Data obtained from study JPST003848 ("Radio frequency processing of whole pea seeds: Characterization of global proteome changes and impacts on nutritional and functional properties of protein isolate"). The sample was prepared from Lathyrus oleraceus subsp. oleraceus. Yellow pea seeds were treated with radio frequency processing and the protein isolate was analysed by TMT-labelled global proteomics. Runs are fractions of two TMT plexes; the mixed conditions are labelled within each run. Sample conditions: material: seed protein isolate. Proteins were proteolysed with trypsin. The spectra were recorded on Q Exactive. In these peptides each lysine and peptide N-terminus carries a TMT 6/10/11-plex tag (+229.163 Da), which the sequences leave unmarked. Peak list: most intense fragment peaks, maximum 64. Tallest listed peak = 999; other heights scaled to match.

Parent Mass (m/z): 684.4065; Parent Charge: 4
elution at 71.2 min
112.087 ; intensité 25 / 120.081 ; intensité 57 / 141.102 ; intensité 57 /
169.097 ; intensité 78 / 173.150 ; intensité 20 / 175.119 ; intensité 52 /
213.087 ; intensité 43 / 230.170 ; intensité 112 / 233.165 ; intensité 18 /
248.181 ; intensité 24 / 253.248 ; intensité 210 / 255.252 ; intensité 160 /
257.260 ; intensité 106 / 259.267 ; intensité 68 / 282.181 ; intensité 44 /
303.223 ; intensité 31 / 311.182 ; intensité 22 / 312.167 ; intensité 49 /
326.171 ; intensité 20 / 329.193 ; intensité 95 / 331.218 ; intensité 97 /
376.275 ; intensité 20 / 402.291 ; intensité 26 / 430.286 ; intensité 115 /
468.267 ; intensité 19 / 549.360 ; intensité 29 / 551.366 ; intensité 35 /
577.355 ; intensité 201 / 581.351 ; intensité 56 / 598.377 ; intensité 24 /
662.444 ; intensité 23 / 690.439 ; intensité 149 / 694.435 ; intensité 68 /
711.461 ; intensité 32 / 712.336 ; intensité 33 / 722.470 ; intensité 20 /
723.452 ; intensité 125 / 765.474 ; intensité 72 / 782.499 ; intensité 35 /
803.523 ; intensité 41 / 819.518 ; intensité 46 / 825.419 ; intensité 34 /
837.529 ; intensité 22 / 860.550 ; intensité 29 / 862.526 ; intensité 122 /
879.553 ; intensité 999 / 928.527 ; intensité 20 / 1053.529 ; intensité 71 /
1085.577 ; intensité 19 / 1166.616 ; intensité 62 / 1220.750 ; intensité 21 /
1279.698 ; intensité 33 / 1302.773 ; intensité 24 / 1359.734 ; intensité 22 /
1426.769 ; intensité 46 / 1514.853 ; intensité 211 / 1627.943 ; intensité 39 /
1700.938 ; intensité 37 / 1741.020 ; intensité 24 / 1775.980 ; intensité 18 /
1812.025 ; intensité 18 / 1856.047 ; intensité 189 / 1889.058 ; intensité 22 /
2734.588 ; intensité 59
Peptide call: TVFIIGATNRPDIIDPALLRPGR
Conf.: secure
Theoretical neutral mass: 2733.5857 Da
Explained intensity: 73%
Cleavages seen: 16 of 22
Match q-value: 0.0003
Precursor neutral mass: 2733.597 Da
Residues whose order the peaks leave open: A7-R10, P11-D12, L19-R20, P21-G22
Fragment ions: 175.119 [y1], 329.193 [y3], 598.377 [y5], 711.461 [y6], 782.499 [y7], 879.553 [y8], 1220.750 [y11], 331.218 [b1], 430.286 [b2], 577.355 [b3], 690.439 [b4], 803.523 [b5], 860.550 [b6], 1302.773 [b10], 1514.853 [b12], 1627.943 [b13], 1741.020 [b14], 1856.047 [b15], 928.527 [b15++], 311.182 [y3-H2O], 312.167 [y3-NH3], 468.267 [y4-NH3], 581.351 [y5-NH3], 694.435 [y6-NH3], 765.474 [y7-NH3], 862.526 [y8-NH3], 303.223 [a1], 402.291 [a2], 549.360 [a3], 662.444 [a4], 2734.588 [precursor], 141.102 [internal PA-CO], 169.097 [internal PA], 213.087 [internal PD], 282.181 [internal PAL], 326.171 [internal PDI], 551.366 [internal PALLR], 112.087 [Imm-R-NH3], 120.081 [Imm-F], 230.170 [tag ion]